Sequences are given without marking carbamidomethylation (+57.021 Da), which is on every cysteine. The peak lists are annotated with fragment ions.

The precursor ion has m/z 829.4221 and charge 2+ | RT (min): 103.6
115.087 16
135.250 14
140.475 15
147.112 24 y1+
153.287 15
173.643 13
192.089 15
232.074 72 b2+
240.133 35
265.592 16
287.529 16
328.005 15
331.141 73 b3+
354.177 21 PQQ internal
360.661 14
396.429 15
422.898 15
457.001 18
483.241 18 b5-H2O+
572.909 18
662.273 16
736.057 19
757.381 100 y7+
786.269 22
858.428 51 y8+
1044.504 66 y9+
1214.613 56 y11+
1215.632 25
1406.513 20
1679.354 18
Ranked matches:
#1 ACVLGLWTPQQAEGK (prob. 99%)
Elemental formula: C73H116N20O22S; Matched intensity: 57%; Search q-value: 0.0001; Source protein: Zgc:152830 (zgc:152830, A0A671U9K6); Stretches of unproven order: A1-C2, G5-L6, P9-G14

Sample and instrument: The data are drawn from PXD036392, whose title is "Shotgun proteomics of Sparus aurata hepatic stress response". The sample was sourced from Sparus aurata. Experimental condition: material: liver; trial: net handling; time: 45 days. The protease used was trypsin. Spectrometer: Q Exactive.